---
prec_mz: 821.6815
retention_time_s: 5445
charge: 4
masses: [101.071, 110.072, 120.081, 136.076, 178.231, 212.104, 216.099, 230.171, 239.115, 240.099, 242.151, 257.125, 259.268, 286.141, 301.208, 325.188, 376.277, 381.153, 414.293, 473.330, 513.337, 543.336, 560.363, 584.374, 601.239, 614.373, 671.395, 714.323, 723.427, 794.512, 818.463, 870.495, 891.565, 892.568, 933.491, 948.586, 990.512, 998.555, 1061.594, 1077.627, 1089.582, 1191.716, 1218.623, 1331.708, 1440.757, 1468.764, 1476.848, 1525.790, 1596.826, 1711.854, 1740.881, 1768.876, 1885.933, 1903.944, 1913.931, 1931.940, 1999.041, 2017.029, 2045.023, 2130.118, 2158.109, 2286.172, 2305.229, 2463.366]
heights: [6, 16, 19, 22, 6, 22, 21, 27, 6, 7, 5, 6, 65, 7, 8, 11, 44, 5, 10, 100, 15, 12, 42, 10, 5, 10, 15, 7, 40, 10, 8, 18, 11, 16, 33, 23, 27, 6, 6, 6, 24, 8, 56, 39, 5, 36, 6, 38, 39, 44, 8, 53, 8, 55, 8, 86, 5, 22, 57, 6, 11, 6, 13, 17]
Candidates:
#1 [+229.1629]-AIEAGFDGVEIHGAN[+0.9840]GYLIQQFYSPK[+229.1629] [0.95]
Modified residues: a TMT 6/10/11-plex tag on the N-terminus, deamidation on N15 and a TMT 6/10/11-plex tag on K26 | Calculated monoisotopic mass: 3282.6967 Da | Precursor error: +0.1 ppm | Share of listed intensity explained: 78% | Bonds covered: 25 of 25 | Taxon: Bacillus subtilis | Measured neutral mass: 3282.697 Da | Stretches of unproven order: none
Peak annotations: 473.330: y2, 1931.940: b17, 2045.023: b18, 1218.623: b10, 1903.944: a17, 1768.876: b16, 376.277: y1, 1711.854: b15, 560.363: y3, 723.427: y4, 1331.708: b11, 1596.826: b14, 1525.790: b13, 1468.764: b12, 933.491: b7, 990.512: b8, 230.171: whole tag, 1089.582: b9, 2017.029: a18, 136.076: immonium Y, 120.081: immonium F, 870.495: y5, 110.072: immonium H, 671.395: b5, 543.336: b3, 2158.109: b19, 614.373: b4, 414.293: b2, 301.208: b1, 1913.931: b17-H2O, 1740.881: a16, 818.463: b6, 286.141: internal GVE, 998.555: y6, 101.071: immonium Q, 2286.172: b20, 257.125: internal QQ, 2130.118: a19, 381.153: internal HGAN[+0.9840], 242.151: internal IQ

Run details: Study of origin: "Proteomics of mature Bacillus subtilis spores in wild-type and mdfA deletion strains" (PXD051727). Organism: Bacillus subtilis PY79. Conditions of this sample: strain: PY79; material: mature spores; extract: high pH reversed-phase peptide fraction; fraction: 4. Protease used: trypsin. For these measurements the instrument was Orbitrap Fusion.